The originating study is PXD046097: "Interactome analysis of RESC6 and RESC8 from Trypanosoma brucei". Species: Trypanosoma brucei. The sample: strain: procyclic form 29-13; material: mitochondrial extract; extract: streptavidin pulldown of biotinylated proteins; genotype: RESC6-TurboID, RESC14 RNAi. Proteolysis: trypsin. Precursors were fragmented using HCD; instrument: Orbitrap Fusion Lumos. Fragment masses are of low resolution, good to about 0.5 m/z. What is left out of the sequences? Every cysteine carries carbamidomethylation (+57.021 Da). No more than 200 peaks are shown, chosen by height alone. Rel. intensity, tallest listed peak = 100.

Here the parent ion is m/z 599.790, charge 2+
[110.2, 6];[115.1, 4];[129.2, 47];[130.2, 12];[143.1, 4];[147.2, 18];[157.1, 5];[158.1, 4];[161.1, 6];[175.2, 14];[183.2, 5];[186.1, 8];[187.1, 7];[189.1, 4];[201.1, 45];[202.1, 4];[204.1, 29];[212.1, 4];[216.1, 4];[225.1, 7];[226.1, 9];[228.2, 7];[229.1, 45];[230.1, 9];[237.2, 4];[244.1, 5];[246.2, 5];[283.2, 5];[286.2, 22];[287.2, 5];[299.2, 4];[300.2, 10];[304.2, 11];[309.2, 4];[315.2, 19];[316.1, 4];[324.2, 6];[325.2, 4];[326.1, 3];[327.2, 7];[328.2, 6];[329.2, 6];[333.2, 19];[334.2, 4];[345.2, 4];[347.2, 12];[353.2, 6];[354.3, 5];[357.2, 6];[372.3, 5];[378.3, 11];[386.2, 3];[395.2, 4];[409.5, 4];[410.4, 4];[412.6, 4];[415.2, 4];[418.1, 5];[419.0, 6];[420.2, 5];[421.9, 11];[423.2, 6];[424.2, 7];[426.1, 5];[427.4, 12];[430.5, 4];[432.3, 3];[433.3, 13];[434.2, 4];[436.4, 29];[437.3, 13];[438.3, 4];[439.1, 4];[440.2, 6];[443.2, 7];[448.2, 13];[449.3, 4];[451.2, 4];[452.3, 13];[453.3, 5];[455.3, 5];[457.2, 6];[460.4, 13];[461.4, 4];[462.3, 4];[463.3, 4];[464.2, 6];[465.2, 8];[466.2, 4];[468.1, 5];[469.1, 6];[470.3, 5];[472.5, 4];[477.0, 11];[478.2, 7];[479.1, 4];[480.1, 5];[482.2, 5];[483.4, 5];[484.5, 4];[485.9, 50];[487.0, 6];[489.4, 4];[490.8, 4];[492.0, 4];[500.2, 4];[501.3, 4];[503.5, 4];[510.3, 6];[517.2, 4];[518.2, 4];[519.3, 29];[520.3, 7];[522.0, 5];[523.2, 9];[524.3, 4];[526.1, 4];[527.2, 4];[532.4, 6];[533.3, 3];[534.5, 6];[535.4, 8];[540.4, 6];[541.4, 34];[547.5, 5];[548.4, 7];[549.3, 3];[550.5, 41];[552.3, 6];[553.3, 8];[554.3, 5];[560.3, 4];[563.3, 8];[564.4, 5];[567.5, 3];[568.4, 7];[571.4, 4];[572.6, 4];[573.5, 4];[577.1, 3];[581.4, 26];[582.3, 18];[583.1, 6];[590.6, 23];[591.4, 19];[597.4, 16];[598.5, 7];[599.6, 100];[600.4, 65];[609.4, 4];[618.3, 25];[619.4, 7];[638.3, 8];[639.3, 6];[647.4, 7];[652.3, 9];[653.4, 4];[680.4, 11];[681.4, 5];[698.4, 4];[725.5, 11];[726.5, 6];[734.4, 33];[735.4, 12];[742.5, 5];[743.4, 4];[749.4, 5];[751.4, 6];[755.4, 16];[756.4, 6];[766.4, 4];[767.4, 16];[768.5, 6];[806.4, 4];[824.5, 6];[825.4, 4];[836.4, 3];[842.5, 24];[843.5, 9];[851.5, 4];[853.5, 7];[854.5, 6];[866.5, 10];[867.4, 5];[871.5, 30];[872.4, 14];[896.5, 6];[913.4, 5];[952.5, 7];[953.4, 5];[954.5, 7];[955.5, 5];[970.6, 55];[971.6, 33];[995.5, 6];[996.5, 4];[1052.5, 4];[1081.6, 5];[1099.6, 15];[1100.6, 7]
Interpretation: VEGASHVADEGK - 0.99
Molecular formula: C49H79N15O20
Calculated mass: 1197.5626 Da
Bonds covered: 11 of 11
Interpreted peaks: 147.2 = y1; 204.1 = y2; 333.2 = y3; 448.2 = y4; 519.3 = y5; 618.3 = y6; 755.4 = y7; 842.5 = y8; 913.4 = y9; 970.6 = y10; 485.9 = y10++; 1099.6 = y11; 550.5 = y11++; 229.1 = b2; 286.2 = b3; 357.2 = b4; 581.4 = b6; 680.4 = b7; 751.4 = b8; 866.5 = b9; 995.5 = b10; 1052.5 = b11; 129.2 = y1-H2O; 186.1 = y2-H2O; 824.5 = y8-H2O; 896.5 = y9-NH3; 952.5 = y10-H2O; 1081.6 = y11-H2O; 563.3 = b6-H2O; 201.1 = a2; 590.6 = prec-H2O++; 449.3 = y4 isotope; 520.3 = y5 isotope; 619.4 = y6 isotope; 681.4 = b7 isotope; 756.4 = y7 isotope; 843.5 = y8 isotope; 867.4 = b9 isotope; 971.6 = y10 isotope; 996.5 = b10 isotope; 1100.6 = y11 isotope